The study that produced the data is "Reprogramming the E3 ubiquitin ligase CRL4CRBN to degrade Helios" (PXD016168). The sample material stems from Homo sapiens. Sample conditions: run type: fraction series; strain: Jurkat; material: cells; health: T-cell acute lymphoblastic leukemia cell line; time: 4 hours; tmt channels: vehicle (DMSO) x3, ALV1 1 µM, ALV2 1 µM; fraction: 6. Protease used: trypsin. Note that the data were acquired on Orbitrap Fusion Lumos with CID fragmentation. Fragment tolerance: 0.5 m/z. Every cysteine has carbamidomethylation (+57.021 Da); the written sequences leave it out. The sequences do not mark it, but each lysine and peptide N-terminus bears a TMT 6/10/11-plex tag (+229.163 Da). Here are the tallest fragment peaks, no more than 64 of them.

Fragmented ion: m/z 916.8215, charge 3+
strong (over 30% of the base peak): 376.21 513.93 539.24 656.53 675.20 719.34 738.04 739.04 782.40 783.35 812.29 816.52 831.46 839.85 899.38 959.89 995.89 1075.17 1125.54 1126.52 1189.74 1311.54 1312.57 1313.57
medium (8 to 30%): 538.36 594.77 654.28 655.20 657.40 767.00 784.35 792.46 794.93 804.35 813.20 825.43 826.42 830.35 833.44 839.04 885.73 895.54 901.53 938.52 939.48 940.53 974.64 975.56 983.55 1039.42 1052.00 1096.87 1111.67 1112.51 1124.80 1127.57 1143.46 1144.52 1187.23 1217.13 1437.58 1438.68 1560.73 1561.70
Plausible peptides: {"SPNPSLLHLCGSLAQ(deam)LACVEPVR": 0.75, "ALGTPNNEVWPEVESLQDYK with an M+1 precursor": 0.10}
More than one sequence is compatible with the scan.
Annotated peaks for the first candidate:
830.35 → y7
1143.46 → y10
1560.73 → y14
825.43 → b6
938.52 → b7
538.36 → b8++
594.77 → b9++
675.20 → b10++
839.04 → b14++
959.89 → b16++
995.89 → b17++
1125.54 → b19++
1189.74 → b20++
738.04 → b12-H2O++
794.93 → b13-NH3++ or b13-H2O++
939.48 → b7 iso1
1144.52 → y10 iso1
1561.70 → y14 iso1